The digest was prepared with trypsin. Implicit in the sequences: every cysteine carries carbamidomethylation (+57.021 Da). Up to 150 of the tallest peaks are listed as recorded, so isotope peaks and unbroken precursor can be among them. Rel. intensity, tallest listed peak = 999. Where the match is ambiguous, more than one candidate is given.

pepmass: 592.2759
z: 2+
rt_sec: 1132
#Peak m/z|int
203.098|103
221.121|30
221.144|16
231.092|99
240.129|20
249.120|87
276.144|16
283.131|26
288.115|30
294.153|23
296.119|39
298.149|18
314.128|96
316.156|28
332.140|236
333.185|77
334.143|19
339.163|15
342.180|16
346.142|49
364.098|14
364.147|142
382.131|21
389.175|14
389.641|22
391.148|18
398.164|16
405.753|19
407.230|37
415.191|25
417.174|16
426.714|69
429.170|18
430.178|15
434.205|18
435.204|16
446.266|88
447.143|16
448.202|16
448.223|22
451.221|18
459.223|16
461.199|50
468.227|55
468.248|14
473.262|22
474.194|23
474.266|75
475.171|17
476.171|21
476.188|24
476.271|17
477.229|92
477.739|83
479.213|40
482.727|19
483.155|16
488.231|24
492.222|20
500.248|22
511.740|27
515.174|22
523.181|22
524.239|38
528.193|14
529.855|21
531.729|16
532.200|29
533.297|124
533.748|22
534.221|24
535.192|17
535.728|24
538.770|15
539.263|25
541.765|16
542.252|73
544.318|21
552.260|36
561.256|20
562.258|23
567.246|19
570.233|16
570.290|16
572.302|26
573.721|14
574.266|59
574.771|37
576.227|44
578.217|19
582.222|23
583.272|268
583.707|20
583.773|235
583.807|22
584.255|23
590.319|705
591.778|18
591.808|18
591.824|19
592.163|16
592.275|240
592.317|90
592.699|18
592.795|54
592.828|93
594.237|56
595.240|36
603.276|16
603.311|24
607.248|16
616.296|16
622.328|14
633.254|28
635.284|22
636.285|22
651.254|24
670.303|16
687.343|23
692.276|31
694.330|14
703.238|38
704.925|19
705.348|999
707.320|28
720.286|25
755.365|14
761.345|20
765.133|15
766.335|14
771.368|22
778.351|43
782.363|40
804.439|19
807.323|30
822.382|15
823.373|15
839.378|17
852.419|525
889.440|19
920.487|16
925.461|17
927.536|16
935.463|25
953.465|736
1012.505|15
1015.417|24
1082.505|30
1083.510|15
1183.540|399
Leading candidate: TETFDGSISAR
Probability correct: 99%
Mods: none
Formula: C49H78N14O20
Precursor error: -12.2 ppm
Measured neutral mass: 1182.537 Da
Order taken from the database: S9-R11
Matched peaks: y(3) at 333.185, y(4) at 446.266, y(5) at 533.297, y(6) at 590.319, y(7) at 705.348, y(8) at 852.419, y(8)^2 at 426.714, y(9) at 953.465, y(9)^2 at 477.229, y(10) at 1082.505, y(10)^2 at 541.765, b(2) at 231.092, b(3) at 332.140, b(4) at 479.213, b(5) at 594.237, b(6) at 651.254, y(3)-NH3 at 316.156, y(6)-H2O at 572.302, y(7)-H2O at 687.343, y(9)-H2O at 935.463, y(9)-H2O^2 at 468.227, b(3)-H2O at 314.128, b(4)-H2O at 461.199, b(5)-H2O at 576.227, b(6)-H2O at 633.254, b(7)-H2O at 720.286, a(2) at 203.098, parent-H2O^2 at 583.272, parent^2 at 592.275, int. TF at 249.120, int. TFD at 364.147, parent-H2O^2 isotope at 583.773, b(5) isotope at 595.240, y(10) isotope at 1083.510